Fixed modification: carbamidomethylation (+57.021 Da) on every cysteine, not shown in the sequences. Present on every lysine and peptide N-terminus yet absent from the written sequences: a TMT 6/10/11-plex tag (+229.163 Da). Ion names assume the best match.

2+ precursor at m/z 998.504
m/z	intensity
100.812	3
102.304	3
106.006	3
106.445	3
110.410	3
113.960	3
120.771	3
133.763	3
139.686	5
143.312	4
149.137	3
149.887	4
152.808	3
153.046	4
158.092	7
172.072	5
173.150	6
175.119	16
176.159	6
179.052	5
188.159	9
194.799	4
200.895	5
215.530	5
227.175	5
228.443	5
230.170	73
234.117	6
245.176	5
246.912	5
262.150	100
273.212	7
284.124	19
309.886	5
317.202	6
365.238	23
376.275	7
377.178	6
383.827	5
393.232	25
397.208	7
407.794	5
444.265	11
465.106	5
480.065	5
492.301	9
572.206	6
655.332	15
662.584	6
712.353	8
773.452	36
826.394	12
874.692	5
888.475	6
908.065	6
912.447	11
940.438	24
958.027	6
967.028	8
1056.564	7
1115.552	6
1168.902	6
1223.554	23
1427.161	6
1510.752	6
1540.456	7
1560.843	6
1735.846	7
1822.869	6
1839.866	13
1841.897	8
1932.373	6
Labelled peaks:
y1 175.119
y2 262.150
y3 377.178
y7 773.452
y8 888.475
y10 1056.564
b1 393.232
b2 492.301
b3 655.332
b4 712.353
b5 826.394
b6 940.438
b9 1223.554
y1-NH3 158.092
a1 365.238
a6 912.447
int GN 172.072
int LL 227.175
int PAD 284.124
int PADL 397.208
intact tag 230.170
Proposed peptide: YVM[+31.9898]GNNPADLLAVDSR (prob. 0.90)
Chemical formula: C82[13C]4H139N22[15N]O29S; Theoretical neutral mass: 1994.9934 Da; Intensity explained: 61%; Cleavages seen: 11 of 15; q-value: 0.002; Protein's organism: Homo sapiens; Neutral mass: 1994.993 Da; Order not fixed by the main ion series: P7-A8, L10-V13

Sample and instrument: Species of origin: Mus musculus. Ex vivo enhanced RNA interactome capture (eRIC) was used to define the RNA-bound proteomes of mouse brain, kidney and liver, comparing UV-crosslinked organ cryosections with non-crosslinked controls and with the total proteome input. Experimental condition: strain: C57BL/6J; genotype: wild type. enzyme=trypsin. Acquisition instrument: Orbitrap Fusion Lumos.